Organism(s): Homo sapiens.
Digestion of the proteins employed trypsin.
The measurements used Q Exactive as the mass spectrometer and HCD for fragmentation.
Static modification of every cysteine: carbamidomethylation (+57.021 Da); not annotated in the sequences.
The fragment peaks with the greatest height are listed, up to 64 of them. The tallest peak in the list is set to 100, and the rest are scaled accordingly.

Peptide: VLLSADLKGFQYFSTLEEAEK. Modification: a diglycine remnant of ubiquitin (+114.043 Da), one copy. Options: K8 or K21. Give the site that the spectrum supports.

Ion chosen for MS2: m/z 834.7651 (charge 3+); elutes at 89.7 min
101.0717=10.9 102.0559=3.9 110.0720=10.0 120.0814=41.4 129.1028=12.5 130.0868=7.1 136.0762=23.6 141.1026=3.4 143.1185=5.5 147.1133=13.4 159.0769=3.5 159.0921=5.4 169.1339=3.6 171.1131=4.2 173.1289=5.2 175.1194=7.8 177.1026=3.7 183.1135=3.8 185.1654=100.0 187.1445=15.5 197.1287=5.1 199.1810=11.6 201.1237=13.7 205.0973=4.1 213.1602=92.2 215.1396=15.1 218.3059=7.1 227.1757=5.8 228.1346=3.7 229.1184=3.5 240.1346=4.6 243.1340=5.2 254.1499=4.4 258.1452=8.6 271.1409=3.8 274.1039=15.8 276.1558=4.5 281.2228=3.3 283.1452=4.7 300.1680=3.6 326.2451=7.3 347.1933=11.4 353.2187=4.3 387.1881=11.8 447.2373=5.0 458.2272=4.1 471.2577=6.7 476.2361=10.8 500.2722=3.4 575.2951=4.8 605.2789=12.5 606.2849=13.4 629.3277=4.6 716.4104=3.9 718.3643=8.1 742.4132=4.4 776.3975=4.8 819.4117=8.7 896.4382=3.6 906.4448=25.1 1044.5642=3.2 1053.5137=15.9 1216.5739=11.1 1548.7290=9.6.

The signal assigned to y(1) at 147.1133, y(8) at 906.4448 and y(9) at 1053.5137 is compatible with K8 and not with K21. The site is K8: VLLSADLK(+114.04)GFQYFSTLEEAEK.

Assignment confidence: 99%
Identified fragments: 101.07 = Imm-Q, 102.06 = Imm-E, 120.08 = Imm-F, 129.10 = y(1)-H2O, 130.09 = y(1)-NH3, 136.08 = Imm-Y, 147.11 = y(1), 159.08 = internal SA, 173.13 = internal LS-CO, 177.10 = internal GF-CO, 183.11 = internal LS-H2O, 185.17 = a(2), 187.14 = internal TL-CO, 197.13 = internal TL-H2O, 199.18 = internal LL-CO, 201.12 = internal LS, 205.10 = internal GF, 213.16 = b(2), 215.14 = internal TL, 227.18 = internal LL, 229.12 = internal DL, 243.13 = internal LE, 258.15 = y(2)-H2O, 274.10 = internal SAD, 276.16 = y(2), 300.17 = internal K(+114.04)G, 326.25 = b(3), 347.19 = y(3), 387.19 = internal LSAD, 447.24 = internal K(+114.04)GF, 458.23 = y(4)-H2O, 471.26 = internal DLK(+114.04), 476.24 = y(4), 575.30 = internal K(+114.04)GFQ, 605.28 = y(5), 718.36 = y(6), 819.41 = y(7), 906.44 = y(8), 1053.51 = y(9), 1216.57 = y(10), 1548.73 = y(13)